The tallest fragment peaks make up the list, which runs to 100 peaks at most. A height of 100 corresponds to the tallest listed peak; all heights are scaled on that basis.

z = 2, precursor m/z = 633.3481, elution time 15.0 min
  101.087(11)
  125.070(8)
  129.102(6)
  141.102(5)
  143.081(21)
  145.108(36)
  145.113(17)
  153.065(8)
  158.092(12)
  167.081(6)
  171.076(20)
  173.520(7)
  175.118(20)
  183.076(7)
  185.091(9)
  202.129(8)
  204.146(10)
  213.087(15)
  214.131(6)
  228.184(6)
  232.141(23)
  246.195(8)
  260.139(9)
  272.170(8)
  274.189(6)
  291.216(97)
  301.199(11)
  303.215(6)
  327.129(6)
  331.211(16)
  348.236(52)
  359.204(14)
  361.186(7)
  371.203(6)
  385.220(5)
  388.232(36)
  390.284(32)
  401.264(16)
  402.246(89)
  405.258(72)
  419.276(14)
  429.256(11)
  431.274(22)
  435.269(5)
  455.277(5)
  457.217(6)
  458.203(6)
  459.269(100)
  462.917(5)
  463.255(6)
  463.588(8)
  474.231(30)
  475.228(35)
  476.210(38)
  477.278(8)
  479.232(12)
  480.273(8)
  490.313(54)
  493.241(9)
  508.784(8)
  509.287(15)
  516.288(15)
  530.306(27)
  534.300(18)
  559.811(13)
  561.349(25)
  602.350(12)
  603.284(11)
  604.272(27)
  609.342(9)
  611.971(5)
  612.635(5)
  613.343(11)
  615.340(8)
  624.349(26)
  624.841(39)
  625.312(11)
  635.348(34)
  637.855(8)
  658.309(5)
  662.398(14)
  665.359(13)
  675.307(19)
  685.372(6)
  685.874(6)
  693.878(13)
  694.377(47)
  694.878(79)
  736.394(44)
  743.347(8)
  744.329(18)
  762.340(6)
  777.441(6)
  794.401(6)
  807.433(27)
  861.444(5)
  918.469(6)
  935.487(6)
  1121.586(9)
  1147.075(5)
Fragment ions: 291.216 = y1, 405.258 = y2, 534.300 = y3, 635.348 = y4, 736.394 = y5, 807.433 = y6, 935.487 = y7, 232.141 = b1, 331.211 = b2, 459.269 = b3, 530.306 = b4, 861.444 = b7, 274.189 = y1-17, 388.232 = y2-17, 516.288 = y3-18, 918.469 = y7-17, 508.784 = y8-18^2, 613.343 = b5-18, 204.146 = a1, 303.215 = a2, 431.274 = a3, 624.349 = parent-18^2, 624.841 = parent-17^2, 145.108 = intact tag
Candidate: (itraq4)-SVQATTENK(itraq4)
Match probability: 99%
Modified residues: an iTRAQ 4-plex tag on the N-terminus and an iTRAQ 4-plex tag on K9
Calculated mass: 1264.6867 Da
Precursor mass error: -4.0 ppm
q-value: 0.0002
Taxon: Homo sapiens
Order not shown by the fragments: none

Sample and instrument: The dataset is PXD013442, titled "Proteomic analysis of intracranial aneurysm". organism=Homo sapiens. The sample: material: brain vessel tissue; groups in itraq mix: control and three intracranial aneurysm subgroups (pooled). Cleavage enzyme: trypsin. Mass spectrometer: LTQ Orbitrap. Fragmentation method: HCD.